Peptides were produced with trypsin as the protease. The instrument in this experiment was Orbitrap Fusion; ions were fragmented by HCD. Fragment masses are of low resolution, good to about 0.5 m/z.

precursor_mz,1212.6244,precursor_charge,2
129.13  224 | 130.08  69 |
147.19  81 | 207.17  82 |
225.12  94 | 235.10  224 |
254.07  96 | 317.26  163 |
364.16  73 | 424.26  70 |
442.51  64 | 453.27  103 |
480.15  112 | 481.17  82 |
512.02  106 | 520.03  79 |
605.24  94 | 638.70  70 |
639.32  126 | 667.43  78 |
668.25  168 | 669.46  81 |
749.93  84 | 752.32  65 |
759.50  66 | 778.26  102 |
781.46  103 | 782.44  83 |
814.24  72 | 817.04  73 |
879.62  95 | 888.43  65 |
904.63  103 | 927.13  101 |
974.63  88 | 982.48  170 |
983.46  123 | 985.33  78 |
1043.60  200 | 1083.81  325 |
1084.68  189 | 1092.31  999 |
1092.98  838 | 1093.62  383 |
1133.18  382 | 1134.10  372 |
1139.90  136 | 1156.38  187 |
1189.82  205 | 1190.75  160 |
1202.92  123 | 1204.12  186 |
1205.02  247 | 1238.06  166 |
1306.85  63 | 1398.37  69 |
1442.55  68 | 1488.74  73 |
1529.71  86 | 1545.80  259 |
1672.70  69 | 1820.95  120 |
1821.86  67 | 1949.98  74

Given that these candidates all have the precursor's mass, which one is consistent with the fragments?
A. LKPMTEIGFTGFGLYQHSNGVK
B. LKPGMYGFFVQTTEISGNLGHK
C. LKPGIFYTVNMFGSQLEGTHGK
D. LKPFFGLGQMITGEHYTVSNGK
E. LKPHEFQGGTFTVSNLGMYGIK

The answer is E, LKPHEFQGGTFTVSNLGMYGIK. Compare the matched b and y ions: 8 for A, 5 for B, 8 for C, 8 for D and 16 for E.

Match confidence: 0.99
Peak labels:
y20^2+	1092.31
y1-H2O	129.13
y19^2+	1043.60
y21^2+	1156.38
y9	982.48
y6	668.25
y3	317.26
b21^2+	1139.90
y9 13C	983.46
y4	480.15
y7	781.46
b5	605.24
b2-NH3	225.12
b14	1529.71
y1	147.19
y16	1672.70
b13	1442.55
b6	752.32